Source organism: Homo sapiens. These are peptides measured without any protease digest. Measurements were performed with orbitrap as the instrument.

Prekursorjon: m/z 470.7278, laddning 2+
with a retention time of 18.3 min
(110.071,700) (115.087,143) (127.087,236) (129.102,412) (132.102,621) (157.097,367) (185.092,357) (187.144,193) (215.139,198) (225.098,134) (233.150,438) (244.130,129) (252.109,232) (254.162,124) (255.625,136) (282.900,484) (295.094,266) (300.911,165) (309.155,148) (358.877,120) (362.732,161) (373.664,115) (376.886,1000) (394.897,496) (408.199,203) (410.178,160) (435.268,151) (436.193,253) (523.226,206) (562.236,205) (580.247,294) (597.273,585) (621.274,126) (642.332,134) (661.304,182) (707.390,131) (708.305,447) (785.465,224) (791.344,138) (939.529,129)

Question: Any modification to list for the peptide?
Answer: No modifications to list.

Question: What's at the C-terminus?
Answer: That is leucine or isoleucine (L/I).

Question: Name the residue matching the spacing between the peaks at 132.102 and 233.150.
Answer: Subtraction gives 101.048, which matches the residue mass of threonine (T) (101.048).

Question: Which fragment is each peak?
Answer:
132.10	y1
233.15	y2
185.09	b2
436.19	b4
523.23	b5
580.25	b6
708.31	b7
215.14	y2-18
562.24	b6-18
791.34	b8-18
157.10	a2
408.20	a4
410.18	int(HSGQ)
621.27	int(PNHSGQ)
110.07	Imm-H

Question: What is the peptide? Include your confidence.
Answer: SPNHSGQTL
Match confidence: 0.99

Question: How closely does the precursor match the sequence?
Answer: The deviation from the calculated m/z of 470.7278 is 0.0 ppm.

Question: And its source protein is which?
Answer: Transferrin receptor protein 2 (TFR2, Q9UP52), residues 538 to 546.

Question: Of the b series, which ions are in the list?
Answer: b2, b4, b5, b6 and b7.